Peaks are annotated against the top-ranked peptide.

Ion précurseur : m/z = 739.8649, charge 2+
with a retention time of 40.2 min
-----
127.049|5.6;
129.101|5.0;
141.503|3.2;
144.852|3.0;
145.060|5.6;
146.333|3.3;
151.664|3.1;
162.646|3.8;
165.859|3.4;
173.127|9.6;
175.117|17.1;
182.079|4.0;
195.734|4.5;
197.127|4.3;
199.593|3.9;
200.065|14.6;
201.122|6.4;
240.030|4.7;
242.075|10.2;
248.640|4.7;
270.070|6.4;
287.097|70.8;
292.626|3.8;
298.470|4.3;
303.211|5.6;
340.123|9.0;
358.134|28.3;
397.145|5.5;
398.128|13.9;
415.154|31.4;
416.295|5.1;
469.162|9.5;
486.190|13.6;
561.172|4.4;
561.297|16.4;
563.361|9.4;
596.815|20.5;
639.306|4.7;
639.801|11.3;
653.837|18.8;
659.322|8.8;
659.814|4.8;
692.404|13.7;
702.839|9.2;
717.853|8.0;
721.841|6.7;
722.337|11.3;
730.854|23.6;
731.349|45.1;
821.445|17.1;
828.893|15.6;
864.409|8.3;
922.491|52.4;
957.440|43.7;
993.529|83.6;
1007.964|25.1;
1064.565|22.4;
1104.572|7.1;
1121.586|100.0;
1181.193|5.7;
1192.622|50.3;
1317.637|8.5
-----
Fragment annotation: [(175.117, "y1 +R"), (303.211, "y2 +K"), (416.295, "y3 +I"), (563.361, "y4 +F"), (692.404, "y5 +E"), (821.445, "y6 +E"), (922.491, "y7 +T"), (993.529, "y8 +A"), (1064.565, "y9 +A"), (1121.586, "y10 +G"), (561.297, "y10 2+"), (1192.622, "y11 +A"), (596.815, "y11 2+"), (653.837, "y12 2+ +N"), (287.097, "b2 +D[+57.0215]N"), (358.134, "b3 +A"), (415.154, "b4 +G"), (486.190, "b5 +A"), (270.070, "b2-NH3"), (340.123, "b3-H2O"), (397.145, "b4-H2O"), (398.128, "b4-NH3"), (469.162, "b5-NH3"), (145.060, "a1"), (730.854, "prec-H2O 2+"), (731.349, "prec-NH3 2+")]
Top candidate: D[+57.0215]NAGAATEEFIKR - moderate, 65%; alternatively [+57.0215]-DNAGAATEEFIKR - very weak, 20%
The site of the modification is ambiguous.
Source protein: Fructose-bisphosphate aldolase C (ALDOC, P09972)
Position in protein: 319-331
Precursor neutral mass: 1477.715 Da

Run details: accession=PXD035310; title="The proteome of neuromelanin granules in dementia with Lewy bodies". The biological material was derived from Homo sapiens. Protease: trypsin. Fragmentation: HCD; instrument: Orbitrap Fusion Lumos.